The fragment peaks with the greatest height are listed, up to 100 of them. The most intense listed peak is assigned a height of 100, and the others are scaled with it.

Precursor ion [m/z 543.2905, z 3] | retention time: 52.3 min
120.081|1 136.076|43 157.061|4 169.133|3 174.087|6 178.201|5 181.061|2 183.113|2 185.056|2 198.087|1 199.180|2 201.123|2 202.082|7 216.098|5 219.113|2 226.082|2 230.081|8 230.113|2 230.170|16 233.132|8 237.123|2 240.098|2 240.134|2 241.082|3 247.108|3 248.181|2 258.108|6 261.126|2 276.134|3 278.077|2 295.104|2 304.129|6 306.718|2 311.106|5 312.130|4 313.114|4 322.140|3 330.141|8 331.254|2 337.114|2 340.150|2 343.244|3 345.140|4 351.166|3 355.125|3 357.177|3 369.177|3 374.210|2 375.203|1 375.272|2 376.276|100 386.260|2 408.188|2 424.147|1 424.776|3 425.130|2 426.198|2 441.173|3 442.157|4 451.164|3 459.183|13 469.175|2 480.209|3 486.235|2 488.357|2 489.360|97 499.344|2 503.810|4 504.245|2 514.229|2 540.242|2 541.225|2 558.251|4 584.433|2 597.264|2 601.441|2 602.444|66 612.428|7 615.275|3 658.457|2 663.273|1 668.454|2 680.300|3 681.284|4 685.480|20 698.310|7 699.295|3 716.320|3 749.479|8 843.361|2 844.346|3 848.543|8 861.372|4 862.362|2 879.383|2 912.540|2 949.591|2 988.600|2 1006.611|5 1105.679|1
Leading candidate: NSQEVGTYM(ox)LLK(tmt)
Estimated probability: 99%
Runners-up: none in contention
Modified residues: oxidation on M9 and a TMT 6/10/11-plex tag on K12; Chemical formula: C68[13C]4H119N16[15N]O23S; Theoretical neutral mass: 1626.8490 Da; Error: +0.4 ppm; Share of listed intensity explained: 79%; Bond coverage: 10 of 11; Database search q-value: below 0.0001; Source protein: Alanine--glyoxylate aminotransferase 2, mitochondrial (Agxt2, Q3UEG6); Taxon: Mus musculus; Neutral mass: 1626.850 Da; Order not fixed by the main ion series: N1-S2
Peak annotations: y1 376.276 | y2 489.360 | y3 602.444 | immonium Y 136.076 | y4-CH4SO 685.480 | intact tag 230.170 | b4 459.183 | b3 330.141 | y5-CH4SO 848.543 | internal M(ox)L-CO 233.132 | y4 749.479 | b7-H2O 698.310 | b2 202.082 | a2 174.087 | internal GTY-H2O 304.129 | internal QE 258.108 | internal SQ 216.098 | internal YM(ox) 311.106 | y7-CH4SO 1006.611 | b8-H2O 861.372 | b3-H2O 312.130 | b3-NH3 313.114 | b5 558.251 | b4-NH3 442.157 | internal SQE 345.140 | b6 615.275 | b7 716.320 | b4-H2O 441.173 | internal QEV 357.177 | b7-NH3 699.295 | internal GTY 322.140 | internal QE-H2O 240.098 | internal M(ox)L 261.126 | b5-NH3 541.225 | b8 879.383 | internal GTYM(ox) 469.175 | b5-H2O 540.242 | y3-H2O 584.433 | y6-CH4SO 949.591 | y5 912.540 | internal M(ox)LL 374.210 | b2-NH3 185.056 | internal QE-CO 230.113 | b8-NH3 862.362 | b6-H2O 597.264 | y8-CH4SO 1105.679 | internal SQ-H2O 198.087

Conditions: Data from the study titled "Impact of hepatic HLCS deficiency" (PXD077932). The material is from Mus musculus. Conditions of this sample: run type: fraction series; material: liver; genotype: Hlcs floxed; time: 24 h fasted; tmt mix: eGFP-injected control and iCre-injected Hlcs liver knockout; fraction: 16. Proteins were cut into peptides with trypsin. Peptides were fragmented with HCD and the spectra were recorded on Orbitrap Fusion Lumos.